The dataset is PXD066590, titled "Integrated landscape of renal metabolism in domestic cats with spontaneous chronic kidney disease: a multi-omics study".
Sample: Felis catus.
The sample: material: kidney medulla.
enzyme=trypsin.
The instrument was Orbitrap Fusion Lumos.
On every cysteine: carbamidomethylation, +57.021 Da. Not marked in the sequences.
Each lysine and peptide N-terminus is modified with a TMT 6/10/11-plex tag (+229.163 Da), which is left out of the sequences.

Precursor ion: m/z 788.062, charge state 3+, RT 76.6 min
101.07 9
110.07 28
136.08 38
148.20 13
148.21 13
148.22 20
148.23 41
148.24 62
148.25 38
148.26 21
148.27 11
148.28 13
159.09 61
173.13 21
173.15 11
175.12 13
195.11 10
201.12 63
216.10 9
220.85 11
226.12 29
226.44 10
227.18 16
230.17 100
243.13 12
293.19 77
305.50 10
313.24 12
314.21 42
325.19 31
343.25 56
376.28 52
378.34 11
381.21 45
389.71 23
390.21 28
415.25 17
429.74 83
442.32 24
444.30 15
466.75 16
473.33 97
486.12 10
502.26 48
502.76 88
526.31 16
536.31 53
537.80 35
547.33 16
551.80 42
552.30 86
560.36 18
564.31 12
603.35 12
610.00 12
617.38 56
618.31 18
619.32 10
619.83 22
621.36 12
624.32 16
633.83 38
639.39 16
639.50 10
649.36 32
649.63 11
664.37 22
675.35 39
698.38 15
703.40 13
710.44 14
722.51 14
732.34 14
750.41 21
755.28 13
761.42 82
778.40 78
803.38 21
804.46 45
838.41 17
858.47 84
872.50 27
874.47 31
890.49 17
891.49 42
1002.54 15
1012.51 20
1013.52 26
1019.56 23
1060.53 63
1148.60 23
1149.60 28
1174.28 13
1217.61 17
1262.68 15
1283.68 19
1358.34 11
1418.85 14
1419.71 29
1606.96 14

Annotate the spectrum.
376.28,y(1) +K
536.31,y(2) +C
664.37,y(3) +Q
761.42,y(4) +P
381.21,y(4)(2+)
858.47,y(5) +P
429.74,y(5)(2+)
343.25,b(1) +L
442.32,b(2) +V
703.40,b(4) +CT
874.47,b(6) +GN
1060.53,b(8) +GE
1012.51,y(7)-NH3
101.07,Imm-Q
159.09,Imm-W
230.17,cleaved tag

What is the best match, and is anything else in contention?
LVCTGNGEWSGNPPQCK, 0.99

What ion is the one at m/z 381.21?
Peak at m/z 381.21, assigned y(4)(2+): the last 4 residues (PQCK), charge 2+.

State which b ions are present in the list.
b1, b2, b4, b6 and b8.